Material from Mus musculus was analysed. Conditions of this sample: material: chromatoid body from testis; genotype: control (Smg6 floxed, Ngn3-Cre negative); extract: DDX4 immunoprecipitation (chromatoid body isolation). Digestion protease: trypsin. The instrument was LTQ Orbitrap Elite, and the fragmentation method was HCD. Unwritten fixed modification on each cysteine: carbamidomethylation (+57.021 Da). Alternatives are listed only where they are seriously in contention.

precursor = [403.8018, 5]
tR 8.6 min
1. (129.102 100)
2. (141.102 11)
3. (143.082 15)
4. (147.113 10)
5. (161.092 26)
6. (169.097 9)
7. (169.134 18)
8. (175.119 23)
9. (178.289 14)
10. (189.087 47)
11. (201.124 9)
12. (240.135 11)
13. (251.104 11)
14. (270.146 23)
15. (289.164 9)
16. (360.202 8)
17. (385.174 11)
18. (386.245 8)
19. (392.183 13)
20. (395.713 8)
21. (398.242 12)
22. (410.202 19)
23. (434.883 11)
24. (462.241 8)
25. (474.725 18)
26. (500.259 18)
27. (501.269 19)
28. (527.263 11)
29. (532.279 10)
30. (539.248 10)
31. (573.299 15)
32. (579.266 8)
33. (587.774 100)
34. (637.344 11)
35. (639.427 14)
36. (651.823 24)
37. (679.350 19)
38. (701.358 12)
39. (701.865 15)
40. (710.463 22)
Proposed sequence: MKQEPVKPEEGRDMANR
How sure: confident
Modifications: none
Explained intensity: 38%
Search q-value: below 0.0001
Protein match: Transforming protein RhoA (Rhoa, Q9QUI0)
Protein's organism: Mus musculus
Residues whose order the peaks leave open: M1-E4, G11-M14
Fragment assignments:
* 587.77 = y10^2
* 651.82 = y11^2
* 175.12 = y1
* 410.20 = y7^2
* 500.26 = y13^3
* 474.73 = y8^2
* 701.87 = y12^2 iso1
* 392.18 = y10^3
* 701.36 = y12^2
* 434.88 = y11^3
* 539.25 = y9^2
* 289.16 = y2
* 360.20 = y3
* 579.27 = y10-17^2